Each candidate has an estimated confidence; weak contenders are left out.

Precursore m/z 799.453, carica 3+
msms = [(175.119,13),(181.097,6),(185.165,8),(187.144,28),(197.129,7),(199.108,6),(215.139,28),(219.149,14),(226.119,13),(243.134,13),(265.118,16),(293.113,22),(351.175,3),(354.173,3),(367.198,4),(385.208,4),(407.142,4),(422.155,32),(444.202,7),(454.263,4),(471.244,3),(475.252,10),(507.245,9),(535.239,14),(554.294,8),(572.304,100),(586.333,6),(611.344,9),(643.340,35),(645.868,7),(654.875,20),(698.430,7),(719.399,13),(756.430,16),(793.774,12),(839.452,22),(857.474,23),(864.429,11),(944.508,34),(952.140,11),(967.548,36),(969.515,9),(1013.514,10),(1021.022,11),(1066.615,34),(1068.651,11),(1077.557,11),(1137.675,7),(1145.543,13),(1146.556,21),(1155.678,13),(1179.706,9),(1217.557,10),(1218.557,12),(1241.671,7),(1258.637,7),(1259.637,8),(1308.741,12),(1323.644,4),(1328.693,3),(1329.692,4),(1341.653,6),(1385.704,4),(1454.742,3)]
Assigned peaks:
y5: 475.252
y6: 572.304
y7: 643.340
y8: 756.430
y9: 857.474
y10: 944.508
y13: 1241.671
y14: 1328.693
b2: 215.139
b6: 698.430
b9: 1068.651
b10: 1155.678
y6-H2O: 554.294
y9-H2O: 839.452
b2-H2O: 197.129
b10-H2O: 1137.675
a2: 187.144
parent-NH3^3: 793.774
internal PT-H2O: 181.097
internal PT: 199.108
internal LE: 243.134
internal SPTV: 385.208
y14 isotope: 1329.692
Candidate: TLLDRVKLESPTVSTLAPPSSGK (good, 90%)
Calculated monoisotopic mass: 2395.3322 Da
Share of listed intensity explained: 46%
Bonds covered: 10 of 22
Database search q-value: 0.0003
Protein match: Pyrroline-5-carboxylate reductase 2 (Pycr2, Q922Q4)
Location: 285-307
Residues the ladder does not order: T1-L2, L3-V6, K7-E9, P11-V13, P19-K23

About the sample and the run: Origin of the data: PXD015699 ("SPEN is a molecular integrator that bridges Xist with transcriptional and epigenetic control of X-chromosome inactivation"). Sample from Mus musculus. Sample conditions: material: nuclear extract; extract: GFP-trap immunoprecipitate. Protease: trypsin. Spectra from Q Exactive HF-X, fragmentation method HCD.